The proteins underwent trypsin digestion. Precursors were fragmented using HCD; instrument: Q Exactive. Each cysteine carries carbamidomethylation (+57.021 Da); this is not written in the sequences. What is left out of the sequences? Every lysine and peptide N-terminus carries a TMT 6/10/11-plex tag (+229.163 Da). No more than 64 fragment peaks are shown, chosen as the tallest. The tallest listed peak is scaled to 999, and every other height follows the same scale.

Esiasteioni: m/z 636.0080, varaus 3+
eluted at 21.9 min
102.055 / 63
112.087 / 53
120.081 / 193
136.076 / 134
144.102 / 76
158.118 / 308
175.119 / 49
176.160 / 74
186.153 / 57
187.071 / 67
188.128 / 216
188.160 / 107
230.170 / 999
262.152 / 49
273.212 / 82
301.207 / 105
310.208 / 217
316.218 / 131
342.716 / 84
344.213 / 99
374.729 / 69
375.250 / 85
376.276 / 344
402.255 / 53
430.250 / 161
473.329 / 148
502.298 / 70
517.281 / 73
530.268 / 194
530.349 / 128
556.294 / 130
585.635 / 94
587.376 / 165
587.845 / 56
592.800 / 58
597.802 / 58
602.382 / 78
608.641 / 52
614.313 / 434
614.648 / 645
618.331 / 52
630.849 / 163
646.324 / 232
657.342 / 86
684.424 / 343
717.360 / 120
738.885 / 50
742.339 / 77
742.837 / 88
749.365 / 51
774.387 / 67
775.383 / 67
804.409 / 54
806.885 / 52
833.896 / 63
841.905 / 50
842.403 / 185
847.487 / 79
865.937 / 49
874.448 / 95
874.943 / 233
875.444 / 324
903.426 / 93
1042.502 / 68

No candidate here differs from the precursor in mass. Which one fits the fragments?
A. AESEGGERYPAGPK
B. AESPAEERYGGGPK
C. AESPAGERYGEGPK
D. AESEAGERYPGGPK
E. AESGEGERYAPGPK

Answer: D

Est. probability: 99%
Fragment matches:
y1+ 376.276
y2+ 473.329
y3+ 530.349
y4+ 587.376
y5+ 684.424
y5++ 342.716
y6+ 847.487
y7++ 502.298
y10++ 630.849
y12++ 738.885
b1+ 301.207
b2+ 430.250
b3+ 517.281
b4+ 646.324
b5+ 717.360
b6+ 774.387
b7+ 903.426
b8++ 530.268
b8-NH3+ 1042.502
a1+ 273.212
a2+ 402.255
a4+ 618.331
immonium E 102.055
immonium R-NH3 112.087
immonium Y 136.076
tag ion 230.170
b6+ isotope 775.383